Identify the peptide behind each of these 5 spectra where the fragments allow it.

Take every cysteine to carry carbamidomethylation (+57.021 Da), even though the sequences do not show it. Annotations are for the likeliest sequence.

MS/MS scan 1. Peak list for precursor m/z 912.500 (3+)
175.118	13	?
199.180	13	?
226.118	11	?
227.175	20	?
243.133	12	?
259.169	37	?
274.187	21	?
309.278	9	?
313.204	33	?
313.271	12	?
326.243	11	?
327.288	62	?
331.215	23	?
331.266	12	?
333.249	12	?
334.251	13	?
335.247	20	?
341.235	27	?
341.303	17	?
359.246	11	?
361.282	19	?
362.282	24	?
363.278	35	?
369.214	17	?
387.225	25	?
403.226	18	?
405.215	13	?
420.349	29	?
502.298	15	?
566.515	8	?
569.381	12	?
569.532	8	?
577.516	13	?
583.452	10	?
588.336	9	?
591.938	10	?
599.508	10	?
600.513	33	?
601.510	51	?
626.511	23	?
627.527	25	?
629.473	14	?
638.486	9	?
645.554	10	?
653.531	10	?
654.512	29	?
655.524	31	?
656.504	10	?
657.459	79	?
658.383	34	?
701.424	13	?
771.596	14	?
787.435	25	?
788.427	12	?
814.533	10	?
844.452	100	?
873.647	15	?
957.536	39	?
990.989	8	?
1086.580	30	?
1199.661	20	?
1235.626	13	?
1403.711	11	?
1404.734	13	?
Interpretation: not identified
Observed mass: 2734.478 Da

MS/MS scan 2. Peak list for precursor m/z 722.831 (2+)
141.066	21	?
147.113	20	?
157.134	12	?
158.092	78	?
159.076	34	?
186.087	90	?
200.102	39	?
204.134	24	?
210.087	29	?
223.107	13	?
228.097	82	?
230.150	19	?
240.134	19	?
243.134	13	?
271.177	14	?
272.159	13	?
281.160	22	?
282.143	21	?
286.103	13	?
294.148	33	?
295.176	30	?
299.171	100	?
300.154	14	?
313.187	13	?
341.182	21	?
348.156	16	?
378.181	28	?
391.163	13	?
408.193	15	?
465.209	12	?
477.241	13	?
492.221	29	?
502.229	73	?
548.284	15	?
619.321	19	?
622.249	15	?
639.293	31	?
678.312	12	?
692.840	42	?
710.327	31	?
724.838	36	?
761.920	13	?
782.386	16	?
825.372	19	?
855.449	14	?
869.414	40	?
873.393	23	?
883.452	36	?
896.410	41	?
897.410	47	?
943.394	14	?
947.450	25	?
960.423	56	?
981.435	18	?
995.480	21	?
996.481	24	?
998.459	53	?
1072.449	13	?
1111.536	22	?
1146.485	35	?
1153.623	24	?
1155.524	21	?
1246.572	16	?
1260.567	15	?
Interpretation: unidentified
Observed mass: 1443.647 Da

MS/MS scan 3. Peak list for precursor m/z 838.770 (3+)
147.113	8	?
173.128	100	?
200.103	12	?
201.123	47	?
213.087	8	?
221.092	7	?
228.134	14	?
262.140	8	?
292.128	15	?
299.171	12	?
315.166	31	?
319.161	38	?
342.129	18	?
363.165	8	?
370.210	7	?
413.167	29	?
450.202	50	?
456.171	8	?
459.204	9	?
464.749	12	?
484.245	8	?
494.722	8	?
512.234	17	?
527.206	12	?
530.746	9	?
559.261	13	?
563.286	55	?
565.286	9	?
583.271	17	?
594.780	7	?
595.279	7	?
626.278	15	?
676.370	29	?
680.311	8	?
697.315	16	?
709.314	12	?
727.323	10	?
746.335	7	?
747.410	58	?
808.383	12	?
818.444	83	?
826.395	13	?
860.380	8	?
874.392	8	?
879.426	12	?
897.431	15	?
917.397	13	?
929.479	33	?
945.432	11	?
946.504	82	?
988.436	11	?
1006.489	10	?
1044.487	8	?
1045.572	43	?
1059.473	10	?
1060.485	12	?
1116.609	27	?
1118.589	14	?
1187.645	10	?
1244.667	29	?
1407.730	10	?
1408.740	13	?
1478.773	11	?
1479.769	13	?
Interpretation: no peptide assigned
Observed mass: 2513.288 Da

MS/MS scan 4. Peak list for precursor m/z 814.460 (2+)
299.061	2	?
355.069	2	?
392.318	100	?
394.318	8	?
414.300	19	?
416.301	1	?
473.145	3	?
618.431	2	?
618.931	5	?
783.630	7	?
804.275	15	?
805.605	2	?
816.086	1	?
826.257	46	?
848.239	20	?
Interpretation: unassigned
Observed mass: 1626.905 Da

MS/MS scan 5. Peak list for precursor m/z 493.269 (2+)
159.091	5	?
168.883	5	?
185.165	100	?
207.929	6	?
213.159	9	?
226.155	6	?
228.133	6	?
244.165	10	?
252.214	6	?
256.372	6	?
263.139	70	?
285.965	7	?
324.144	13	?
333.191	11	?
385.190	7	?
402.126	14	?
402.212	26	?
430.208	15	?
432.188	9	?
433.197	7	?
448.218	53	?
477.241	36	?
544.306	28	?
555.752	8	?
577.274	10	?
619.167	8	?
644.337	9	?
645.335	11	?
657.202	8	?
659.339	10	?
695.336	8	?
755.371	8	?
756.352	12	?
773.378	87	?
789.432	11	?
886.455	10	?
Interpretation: not identified
Observed mass: 984.523 Da

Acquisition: The study examines post-translational modifications (phosphorylation, ubiquitination, acetylation) of recombinant Hsp70 proteins produced in different expression systems, and whether these modifications alter their functional properties. Purified proteins were separated by SDS-PAGE and gel sections were analysed by LC-MS/MS with an inclusion list of predicted modified peptides. The experiment used Q Exactive as its mass spectrometer.